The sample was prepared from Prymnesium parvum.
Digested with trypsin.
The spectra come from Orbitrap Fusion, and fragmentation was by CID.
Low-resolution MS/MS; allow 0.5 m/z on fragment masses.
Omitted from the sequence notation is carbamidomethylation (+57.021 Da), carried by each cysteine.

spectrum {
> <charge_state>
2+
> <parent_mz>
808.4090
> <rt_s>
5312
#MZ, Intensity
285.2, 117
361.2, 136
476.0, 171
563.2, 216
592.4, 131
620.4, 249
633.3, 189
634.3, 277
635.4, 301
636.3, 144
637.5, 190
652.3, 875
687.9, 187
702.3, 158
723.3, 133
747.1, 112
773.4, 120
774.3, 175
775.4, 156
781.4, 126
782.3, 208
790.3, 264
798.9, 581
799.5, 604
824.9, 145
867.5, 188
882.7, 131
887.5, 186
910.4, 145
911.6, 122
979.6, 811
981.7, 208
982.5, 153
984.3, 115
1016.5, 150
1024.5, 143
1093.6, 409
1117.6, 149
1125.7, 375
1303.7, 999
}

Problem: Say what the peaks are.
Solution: 285.2 a4; 361.2 y2; 620.4 b7-NH3; 637.5 b7; 652.3 y11²⁺; 687.9 y12²⁺; 723.3 y13²⁺; 799.5 p-H2O²⁺; 882.7 y7; 979.6 y8; 1093.6 y9; 1303.7 y11

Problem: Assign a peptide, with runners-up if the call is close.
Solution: VAAAPINPSDYGVWR (very high, 99%)

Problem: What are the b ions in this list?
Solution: b7.

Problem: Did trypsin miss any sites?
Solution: No site was missed.

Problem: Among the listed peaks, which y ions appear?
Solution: y2, y7, y8, y9, y11, y12 and y13.

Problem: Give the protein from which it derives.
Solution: Enoyl reductase (ER) domain-containing protein (AB1Y20_017177, A0AB34ICU7), residues 44 to 58.